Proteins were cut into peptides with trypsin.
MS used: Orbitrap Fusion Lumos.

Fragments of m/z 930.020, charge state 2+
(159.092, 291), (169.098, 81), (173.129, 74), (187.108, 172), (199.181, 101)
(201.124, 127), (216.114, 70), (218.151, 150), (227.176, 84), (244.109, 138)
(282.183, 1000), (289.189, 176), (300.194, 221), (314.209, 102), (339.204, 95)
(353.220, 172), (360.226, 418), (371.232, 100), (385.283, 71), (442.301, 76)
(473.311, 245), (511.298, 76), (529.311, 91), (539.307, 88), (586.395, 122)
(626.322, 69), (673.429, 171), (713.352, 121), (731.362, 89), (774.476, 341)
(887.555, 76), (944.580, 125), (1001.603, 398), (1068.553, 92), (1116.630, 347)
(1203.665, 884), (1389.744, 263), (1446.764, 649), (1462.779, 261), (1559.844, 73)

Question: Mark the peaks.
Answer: 218.151: y2; 289.189: y3; 360.226: y4; 473.311: y5; 586.395: y6; 673.429: y7; 774.476: y8; 887.555: y9; 944.580: y10; 1001.603: y11; 1116.630: y12; 1203.665: y13; 1389.744: y14; 1446.764: y15; 1559.844: y16; 187.108: b2; 300.194: b3; 201.124: y2-NH3; 169.098: b2-H2O; 282.183: b3-H2O; 199.181: internal LL-CO; 216.114: internal GW-CO; 227.176: internal LL; 244.109: internal GW; 314.209: internal SLL; 371.232: internal SLLG; 159.092: W immonium

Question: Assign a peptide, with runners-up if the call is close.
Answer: VSLLGWSDGGITSLIAAAK
Match confidence: 99%